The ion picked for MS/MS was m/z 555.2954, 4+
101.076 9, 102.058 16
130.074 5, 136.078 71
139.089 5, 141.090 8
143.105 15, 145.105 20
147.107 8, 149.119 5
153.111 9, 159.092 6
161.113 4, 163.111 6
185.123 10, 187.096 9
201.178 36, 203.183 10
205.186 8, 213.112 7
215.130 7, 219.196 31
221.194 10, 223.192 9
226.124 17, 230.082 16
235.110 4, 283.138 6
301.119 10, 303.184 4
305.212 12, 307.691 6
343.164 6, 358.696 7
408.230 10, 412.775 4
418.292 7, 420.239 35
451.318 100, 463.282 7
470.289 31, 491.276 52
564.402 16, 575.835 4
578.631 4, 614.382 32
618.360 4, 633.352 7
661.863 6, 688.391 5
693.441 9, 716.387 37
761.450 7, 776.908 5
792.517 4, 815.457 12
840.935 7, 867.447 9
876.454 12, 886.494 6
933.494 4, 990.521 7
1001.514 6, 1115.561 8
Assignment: (itraq8)-DAPQVADNLGGDFYK(itraq8) - confident, 99%
Mods: an iTRAQ 8-plex tag on the N-terminus and an iTRAQ 8-plex tag on K15
Molecular formula: C85[13C]14H152N24[15N]2O31
Calculated mass: 2217.1527 Da
Error: -0.1 ppm
Matched intensity: 39%
Backbone bonds with an ion: 12 of 14
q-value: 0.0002
Observed mass: 2217.152 Da
Residues the ladder does not order: P3-Q4, G11-D12
Ions assigned: 451.318 y1 | 614.382 y2 | 307.691 y2²⁺ | 761.450 y3 | 933.494 y5 | 990.521 y6 | 420.239 b1 | 491.276 b2 | 716.387 b4 | 815.457 b5 | 886.494 b6 | 1001.514 b7 | 1115.561 b8 | 463.282 a2 | 688.391 a4 | 343.164 internal-DNL | 305.212 tag ion

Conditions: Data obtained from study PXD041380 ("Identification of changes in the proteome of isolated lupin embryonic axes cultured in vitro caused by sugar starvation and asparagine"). Species in the dataset: Lupinus albus and Lupinus mutabilis. The study asks how sugar starvation and asparagine feeding change the proteome of lupin embryonic axes, with a focus on lipid breakdown, peroxisomes and autophagy. Embryonic axes of white lupin and Andean lupin were isolated from imbibed seeds and cultured for 96 h in the dark on Heller medium with or without 60 mM sucrose, each with or without 35 mM asparagine. Proteins were compared by multiplexed iTRAQ labelling in three independent experiments. Experimental condition: material: embryonic axes; time: 96 h in vitro culture; medium: Heller medium. Protease for the digest: trypsin. MS instrument: Q Exactive.